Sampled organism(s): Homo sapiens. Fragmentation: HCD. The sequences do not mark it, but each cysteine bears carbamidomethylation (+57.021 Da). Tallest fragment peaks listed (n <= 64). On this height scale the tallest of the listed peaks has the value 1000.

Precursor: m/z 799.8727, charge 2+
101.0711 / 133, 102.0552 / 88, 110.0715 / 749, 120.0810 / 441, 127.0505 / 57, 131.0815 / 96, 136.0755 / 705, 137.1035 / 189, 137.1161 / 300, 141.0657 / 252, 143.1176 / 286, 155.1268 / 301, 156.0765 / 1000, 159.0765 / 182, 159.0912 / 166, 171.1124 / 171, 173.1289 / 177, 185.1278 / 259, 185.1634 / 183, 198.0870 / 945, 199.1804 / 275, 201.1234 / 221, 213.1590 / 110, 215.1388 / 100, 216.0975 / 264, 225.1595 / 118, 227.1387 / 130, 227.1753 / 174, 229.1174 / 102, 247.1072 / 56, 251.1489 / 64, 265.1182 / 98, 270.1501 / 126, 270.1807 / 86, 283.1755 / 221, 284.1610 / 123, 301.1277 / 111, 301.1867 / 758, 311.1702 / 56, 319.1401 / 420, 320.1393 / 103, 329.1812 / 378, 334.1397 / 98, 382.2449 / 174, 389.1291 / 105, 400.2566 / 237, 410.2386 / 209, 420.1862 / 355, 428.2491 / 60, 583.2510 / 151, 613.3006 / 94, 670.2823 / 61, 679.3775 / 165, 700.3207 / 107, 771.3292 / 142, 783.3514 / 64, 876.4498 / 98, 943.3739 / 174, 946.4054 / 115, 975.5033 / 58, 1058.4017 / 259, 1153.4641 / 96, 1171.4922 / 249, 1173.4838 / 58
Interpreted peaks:
- 110.0715: imm. H
- 131.0815: a2
- 136.0755: imm. Y
- 141.0657: b2-H2O
- 143.1176: int GL-CO
- 156.0765: y1
- 159.0765: b2
- 171.1124: int GL
- 185.1634: int LV-CO
- 198.0870: b3-H2O
- 201.1234: int LD-CO
- 213.1590: int LV
- 216.0975: b3
- 229.1174: int LD
- 247.1072: int YT-H2O
- 265.1182: int YT
- 270.1807: int GLV
- 301.1277: y2-H2O
- 301.1867: a4
- 311.1702: b4-H2O
- 319.1401: y2
- 329.1812: b4
- 389.1291: int DGDT
- 400.2566: a5
- 410.2386: b5-H2O
- 420.1862: y3
- 428.2491: b5
- 583.2510: y4
- 670.2823: y5
- 771.3292: y6
- 943.3739: y8
- 1058.4017: y9
- 1171.4922: y10
Proposed peptide: GTGLVLDGDTSYTYH 99%
Modifications: none | Elemental formula: C70H103N17O26 | Theoretical neutral mass: 1597.7260 Da | Backbone bonds with an ion: 12 of 14 | From protein: Mitotic interactor and substrate of PLK1 (MISP, Q8IVT2) | Precursor neutral mass: 1597.731 Da | Residues the ladder does not order: G1-T2, G8-D9